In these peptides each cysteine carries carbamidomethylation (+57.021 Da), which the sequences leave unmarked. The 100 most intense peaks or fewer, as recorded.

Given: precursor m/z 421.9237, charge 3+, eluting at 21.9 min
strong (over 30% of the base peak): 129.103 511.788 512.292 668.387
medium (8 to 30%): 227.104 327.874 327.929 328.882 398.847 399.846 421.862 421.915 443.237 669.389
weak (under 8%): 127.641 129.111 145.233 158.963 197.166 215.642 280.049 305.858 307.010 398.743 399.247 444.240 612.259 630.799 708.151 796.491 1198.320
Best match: KLPEKPKPNGR
Est. probability: 0.90
Elemental formula: C56H98N18O15
Theoretical neutral mass: 1262.7459 Da
Precursor error: +2.7 ppm
Share of listed intensity explained: 43%
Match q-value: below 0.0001
Protein: Protein LYRIC (Mtdh, Q80WJ7)
Protein positions: 120-130
Species: Mus musculus
Observed mass: 1262.749 Da
Order taken from the database: K1-L2, P3-E4, P6-K7, P8-R11
Peak assignments:
398.743,y7²⁺
399.247,y7²⁺+i
443.237,y4
444.240,y4+i
511.788,y9²⁺
512.292,y9²⁺+i
668.387,y6
669.389,y6+i
796.491,y7

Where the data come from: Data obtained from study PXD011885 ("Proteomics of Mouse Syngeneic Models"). The sample material stems from Mus musculus. The proteins were cleaved with trypsin. MS/MS on Q Exactive, fragmentation by HCD.